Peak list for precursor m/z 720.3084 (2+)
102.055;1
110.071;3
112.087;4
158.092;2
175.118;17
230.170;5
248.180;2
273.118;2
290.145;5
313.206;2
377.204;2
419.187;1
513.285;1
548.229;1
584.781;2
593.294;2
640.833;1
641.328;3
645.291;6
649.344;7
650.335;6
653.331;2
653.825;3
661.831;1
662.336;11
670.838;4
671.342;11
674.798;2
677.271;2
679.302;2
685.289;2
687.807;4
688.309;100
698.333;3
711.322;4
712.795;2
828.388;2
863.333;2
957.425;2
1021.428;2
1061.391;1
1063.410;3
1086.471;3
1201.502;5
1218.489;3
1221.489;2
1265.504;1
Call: [TMT6plex]-M[Oxidation]AEGEEEEDR (0.99)
Modified residues: a TMT 6/10/11-plex tag on the N-terminus and oxidation on M1
Theoretical neutral mass: 1438.6085 Da
Intensity explained: 63%
Bonds covered: 7 of 9
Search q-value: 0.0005
Protein match: Chromodomain helicase DNA-binding protein 4b (chd4b, F1RBT2)
Residues: 68-77
Species: Danio rerio
Observed mass: 1438.602 Da
Ion assignments:
- precursor-CH4SO++, 688.309
- y1, 175.118
- y2, 290.145
- b9-CH4SO, 1201.502
- tag ion, 230.170
- imm. R-NH3, 112.087
- y9, 1063.410
- b8-CH4SO, 1086.471
- y7, 863.333
- y2-NH3, 273.118
- y1-NH3, 158.092
- b7, 1021.428
- b6-CH4SO, 828.388
- b1, 377.204
- y5, 677.271
- y3, 419.187
- y4, 548.229
- imm. E, 102.055
- b9, 1265.504
- b3-CH4SO, 513.285

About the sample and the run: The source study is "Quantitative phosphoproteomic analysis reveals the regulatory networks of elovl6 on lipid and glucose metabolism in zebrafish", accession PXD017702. Sample origin: Danio rerio. Recorded for this sample: material: liver; extract: IMAC phosphopeptide enrichment; tmt mix: wild type and elovl6 knockout livers. Proteolytic enzyme: trypsin. How were the spectra acquired? On Q Exactive Plus, using HCD.